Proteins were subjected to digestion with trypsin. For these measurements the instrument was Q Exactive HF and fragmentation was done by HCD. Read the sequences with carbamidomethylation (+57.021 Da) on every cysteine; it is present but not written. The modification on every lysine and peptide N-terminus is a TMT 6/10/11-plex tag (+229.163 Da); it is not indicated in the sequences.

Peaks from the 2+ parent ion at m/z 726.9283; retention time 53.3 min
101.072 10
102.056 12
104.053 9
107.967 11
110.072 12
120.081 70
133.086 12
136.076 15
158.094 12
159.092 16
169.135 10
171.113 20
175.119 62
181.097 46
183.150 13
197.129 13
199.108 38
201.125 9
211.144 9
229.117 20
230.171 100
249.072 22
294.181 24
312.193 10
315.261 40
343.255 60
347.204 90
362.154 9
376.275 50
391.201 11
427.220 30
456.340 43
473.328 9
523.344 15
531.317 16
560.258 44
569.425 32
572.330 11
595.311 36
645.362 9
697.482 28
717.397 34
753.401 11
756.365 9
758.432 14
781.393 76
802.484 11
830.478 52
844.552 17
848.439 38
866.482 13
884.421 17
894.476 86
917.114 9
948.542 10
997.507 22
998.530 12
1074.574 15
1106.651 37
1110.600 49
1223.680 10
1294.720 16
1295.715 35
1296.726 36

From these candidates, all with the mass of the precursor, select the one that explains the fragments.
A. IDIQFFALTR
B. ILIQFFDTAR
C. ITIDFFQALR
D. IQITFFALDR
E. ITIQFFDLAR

Option B: ILIQFFDTAR. b and y ions matched: 3 for A, 12 for B, 3 for C, 3 for D and 3 for E.

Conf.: almost certain, 99%
Peak annotations: 101.072 immonium Q, 120.081 immonium F, 158.094 y1-17, 175.119 y1, 230.171 whole tag, 315.261 a1, 343.255 b1, 347.204 y3, 456.340 b2, 569.425 b3, 697.482 b4, 756.365 y6, 844.552 b5, 884.421 y7, 997.507 y8, 1106.651 b7, 1110.600 y9